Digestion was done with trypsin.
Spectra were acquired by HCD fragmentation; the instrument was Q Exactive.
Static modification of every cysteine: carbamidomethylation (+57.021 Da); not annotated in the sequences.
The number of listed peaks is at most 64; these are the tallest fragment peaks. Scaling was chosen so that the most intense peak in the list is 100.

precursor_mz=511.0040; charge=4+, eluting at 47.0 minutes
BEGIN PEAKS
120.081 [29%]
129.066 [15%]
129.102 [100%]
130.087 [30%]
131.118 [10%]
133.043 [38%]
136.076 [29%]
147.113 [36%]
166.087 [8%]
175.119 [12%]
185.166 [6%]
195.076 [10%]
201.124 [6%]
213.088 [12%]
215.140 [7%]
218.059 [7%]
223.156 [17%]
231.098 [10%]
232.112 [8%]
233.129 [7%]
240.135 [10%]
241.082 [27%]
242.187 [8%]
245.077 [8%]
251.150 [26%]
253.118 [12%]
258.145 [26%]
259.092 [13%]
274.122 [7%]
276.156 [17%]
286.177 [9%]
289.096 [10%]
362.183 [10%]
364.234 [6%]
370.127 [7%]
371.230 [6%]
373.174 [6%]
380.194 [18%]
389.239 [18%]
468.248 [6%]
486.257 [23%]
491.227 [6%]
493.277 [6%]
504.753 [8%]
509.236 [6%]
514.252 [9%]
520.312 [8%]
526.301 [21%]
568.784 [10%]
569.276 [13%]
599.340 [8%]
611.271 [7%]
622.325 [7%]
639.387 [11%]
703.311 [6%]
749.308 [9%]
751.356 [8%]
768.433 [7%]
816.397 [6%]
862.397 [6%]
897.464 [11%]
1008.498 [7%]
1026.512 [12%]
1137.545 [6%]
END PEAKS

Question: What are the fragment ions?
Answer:
- 147.113: y1 +K
- 276.156: y2 +E
- 389.239: y3 +I
- 526.301: y4 +H
- 639.387: y5 +L
- 768.433: y6 +E
- 897.464: y7 +E
- 1026.512: y8 +E
- 242.187: b2 +LK
- 371.230: b3 +E
- 486.257: b4 +D
- 599.340: b5 +L
- 380.194: b6^2 +C
- 816.397: b7 +G
- 129.102: y1-H2O
- 130.087: y1-NH3
- 258.145: y2-H2O
- 1008.498: y8-H2O
- 504.753: y8-H2O^2
- 1137.545: y9-NH3
- 568.784: y9-H2O^2
- 569.276: y9-NH3^2
- 468.248: b4-H2O
- 289.096: internal CGA
- 364.234: internal LHI
- 373.174: internal KED
- 493.277: internal ELHI
- 509.236: internal EELH
- 133.043: immonium C(cam)

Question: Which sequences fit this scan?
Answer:
* LKEDLCGAQEEELHIEK (0.99)

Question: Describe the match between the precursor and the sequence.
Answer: Calculated m/z 511.0031 implies an error of +1.7 ppm.

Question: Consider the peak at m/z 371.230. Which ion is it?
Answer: That's b3 at m/z 371.230, in other words the first 3 residues (LKE), charge 1+.

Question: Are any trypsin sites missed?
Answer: The count is 1, after K2.

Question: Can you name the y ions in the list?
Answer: y1, y2, y3, y4, y5, y6, y7 and y8.